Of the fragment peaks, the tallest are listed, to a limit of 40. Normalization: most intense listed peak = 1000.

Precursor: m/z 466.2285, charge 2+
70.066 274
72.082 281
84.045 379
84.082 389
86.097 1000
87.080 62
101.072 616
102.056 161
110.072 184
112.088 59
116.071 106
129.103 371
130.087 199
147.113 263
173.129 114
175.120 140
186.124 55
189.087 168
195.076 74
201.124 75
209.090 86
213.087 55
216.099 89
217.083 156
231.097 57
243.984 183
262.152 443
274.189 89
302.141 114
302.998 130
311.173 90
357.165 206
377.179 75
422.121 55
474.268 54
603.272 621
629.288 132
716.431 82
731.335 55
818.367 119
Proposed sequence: ISQPEDSR
Match probability: 0.99
Modifications: none; Formula: C37H62N12O16; Precursor error: +1.9 ppm; Share of listed intensity explained: 59%; Bond coverage: 6 of 7; Neutral mass: 930.442 Da; Order not shown by the fragments: P4-E5
Peak labels: 175.120 y1, 262.152 y2, 377.179 y3, 603.272 y5, 302.141 y5++, 731.335 y6, 818.367 y7, 201.124 b2, 357.165 y6-H2O++, 311.173 b3-H2O, 173.129 a2, 216.099 internal SQ, 70.066 imm(P), 84.045 imm(E-H2O), 86.097 imm(L/I), 101.072 imm(Q), 102.056 imm(E), 112.088 imm(R-NH3)

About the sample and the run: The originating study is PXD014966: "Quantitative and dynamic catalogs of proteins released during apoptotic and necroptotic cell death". Sample species: Homo sapiens. Digestion enzyme: trypsin. The method of fragmentation was HCD.